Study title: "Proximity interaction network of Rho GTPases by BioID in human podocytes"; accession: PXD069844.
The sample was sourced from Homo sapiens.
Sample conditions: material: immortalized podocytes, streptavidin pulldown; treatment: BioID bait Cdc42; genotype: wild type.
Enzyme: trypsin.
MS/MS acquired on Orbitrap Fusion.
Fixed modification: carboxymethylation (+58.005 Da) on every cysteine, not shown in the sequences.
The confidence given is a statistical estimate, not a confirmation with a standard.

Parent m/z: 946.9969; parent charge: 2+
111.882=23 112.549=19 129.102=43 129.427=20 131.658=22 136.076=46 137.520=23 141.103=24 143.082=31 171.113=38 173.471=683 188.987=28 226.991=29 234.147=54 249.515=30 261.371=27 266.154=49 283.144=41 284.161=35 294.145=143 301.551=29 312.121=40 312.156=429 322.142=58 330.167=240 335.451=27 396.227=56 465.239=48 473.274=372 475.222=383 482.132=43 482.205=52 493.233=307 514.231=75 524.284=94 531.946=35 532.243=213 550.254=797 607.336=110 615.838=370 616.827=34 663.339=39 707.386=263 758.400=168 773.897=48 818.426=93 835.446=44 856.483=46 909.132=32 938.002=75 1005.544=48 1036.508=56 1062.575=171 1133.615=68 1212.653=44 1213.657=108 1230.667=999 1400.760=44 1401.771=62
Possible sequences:
- [Formyl]-ISTYGLPAGGIQPHPQTK: 0.90
Modifications: formylation on the N-terminus
Molecular formula: C85H133N23O26
Theoretical neutral mass: 1891.9792 Da
Matched intensity: 72%
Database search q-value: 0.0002
Residues whose order the peaks leave open: I1-T3, G10-I11, P13-H14, P15-K18
Matched peaks: {"y1-H2O": 129.102, "immonium Y": 136.076, "internal GL": 171.113, "internal PAGG": 283.144, "b3-H2O": 312.156, "internal TYG": 322.142, "b3": 330.167, "internal GIQP": 396.227, "a4": 465.239, "y4": 473.274, "b4-H2O": 475.222, "b4": 493.233, "internal PAGGIQ": 524.284, "b5-H2O": 532.243, "b5": 550.254, "y12++": 615.838, "b6": 663.339, "y6": 707.386, "y7-NH3": 818.426, "y7": 835.446, "prec-H2O++": 938.002, "y9": 1005.544, "y10": 1062.575, "y11": 1133.615, "y12-H2O": 1212.653, "y12": 1230.667, "y14": 1400.760, "y14 isotope": 1401.771}